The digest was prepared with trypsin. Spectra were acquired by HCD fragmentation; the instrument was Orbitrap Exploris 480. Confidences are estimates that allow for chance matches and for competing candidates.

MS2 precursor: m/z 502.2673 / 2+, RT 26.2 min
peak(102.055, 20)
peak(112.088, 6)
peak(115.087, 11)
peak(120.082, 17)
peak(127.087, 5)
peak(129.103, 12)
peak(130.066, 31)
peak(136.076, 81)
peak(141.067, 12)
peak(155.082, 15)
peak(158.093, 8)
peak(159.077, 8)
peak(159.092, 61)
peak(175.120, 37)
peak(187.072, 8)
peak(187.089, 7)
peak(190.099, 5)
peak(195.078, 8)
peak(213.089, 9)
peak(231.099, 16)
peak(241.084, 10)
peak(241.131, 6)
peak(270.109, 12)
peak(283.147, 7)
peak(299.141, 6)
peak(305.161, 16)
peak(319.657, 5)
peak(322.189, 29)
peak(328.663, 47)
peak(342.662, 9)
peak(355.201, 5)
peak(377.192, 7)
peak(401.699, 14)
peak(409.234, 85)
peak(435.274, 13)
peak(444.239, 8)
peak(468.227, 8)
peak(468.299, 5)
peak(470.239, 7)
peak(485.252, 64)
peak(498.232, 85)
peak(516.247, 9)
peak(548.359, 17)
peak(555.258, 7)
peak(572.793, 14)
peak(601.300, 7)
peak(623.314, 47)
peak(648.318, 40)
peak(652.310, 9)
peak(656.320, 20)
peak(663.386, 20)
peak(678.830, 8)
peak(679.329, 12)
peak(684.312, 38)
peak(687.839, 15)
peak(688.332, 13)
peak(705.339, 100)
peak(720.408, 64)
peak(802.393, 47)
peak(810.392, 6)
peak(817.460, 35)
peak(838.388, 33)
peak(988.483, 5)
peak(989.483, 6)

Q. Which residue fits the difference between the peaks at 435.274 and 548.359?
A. Peak-to-peak difference 113.085; matches leucine or isoleucine (L/I), residue mass 113.084.

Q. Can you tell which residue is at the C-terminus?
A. Arginine, written R.

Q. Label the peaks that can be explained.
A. y7²⁺ (409.234) | y6 (720.408) | y1 (175.120) | y7 (817.460) | y2 (322.189) | y5 (663.386) | y4 (548.359) | immonium F (120.082) | y2-NH3 (305.161) | y3 (435.274) | DPG internal (270.109) | a2 (159.077) | y1-NH3 (158.093) | b2 (187.072) | immonium R-NH3 (112.088)

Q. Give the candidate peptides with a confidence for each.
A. ADPGDIIFR - 99%
Likely also present: EETRWPGYYFR (3+, m/z 501.91): y3 (485.252) | b4 (516.247) | y4 (648.318) | y5 (705.339) | y6 (802.393)